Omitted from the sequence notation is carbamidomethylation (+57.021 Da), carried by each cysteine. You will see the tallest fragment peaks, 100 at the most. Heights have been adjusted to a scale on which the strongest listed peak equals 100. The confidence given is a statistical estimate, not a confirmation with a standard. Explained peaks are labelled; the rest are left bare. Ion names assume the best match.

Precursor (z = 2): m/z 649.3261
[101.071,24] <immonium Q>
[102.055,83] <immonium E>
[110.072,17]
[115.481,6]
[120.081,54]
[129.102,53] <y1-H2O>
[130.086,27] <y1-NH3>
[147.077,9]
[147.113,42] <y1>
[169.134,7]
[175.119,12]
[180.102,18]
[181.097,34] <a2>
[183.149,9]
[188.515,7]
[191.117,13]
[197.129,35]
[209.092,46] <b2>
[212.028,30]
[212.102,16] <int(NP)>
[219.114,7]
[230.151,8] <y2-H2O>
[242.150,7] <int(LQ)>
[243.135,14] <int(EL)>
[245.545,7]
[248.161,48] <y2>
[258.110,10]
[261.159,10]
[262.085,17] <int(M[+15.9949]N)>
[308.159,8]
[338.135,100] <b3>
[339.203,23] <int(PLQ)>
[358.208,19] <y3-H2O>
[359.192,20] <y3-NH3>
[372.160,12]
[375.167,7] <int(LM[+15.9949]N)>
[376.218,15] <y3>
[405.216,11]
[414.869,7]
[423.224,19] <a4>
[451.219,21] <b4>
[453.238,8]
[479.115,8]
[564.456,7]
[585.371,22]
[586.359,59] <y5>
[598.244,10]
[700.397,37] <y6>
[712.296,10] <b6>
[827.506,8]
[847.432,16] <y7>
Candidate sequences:
1. [-17.0265]-QPELM[+15.9949]NPLQTK - 0.99
Elemental formula: C56H92N14O19S | Monoisotopic mass: 1296.6384 Da | Precursor error: -0.6 ppm | Share of listed intensity explained: 68% | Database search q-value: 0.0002 | Species: Cupriavidus necator | Observed mass: 1296.638 Da | Residues whose order the peaks leave open: Q1-P2, P7-L8

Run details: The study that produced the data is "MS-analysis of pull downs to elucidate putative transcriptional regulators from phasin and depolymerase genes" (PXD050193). Derived from Cupriavidus necator H16. The proteins had been digested by trypsin. MS/MS acquired on Q Exactive HF. Processing: isotope clusters collapsed and converted to charge 1; other peaks left as measured.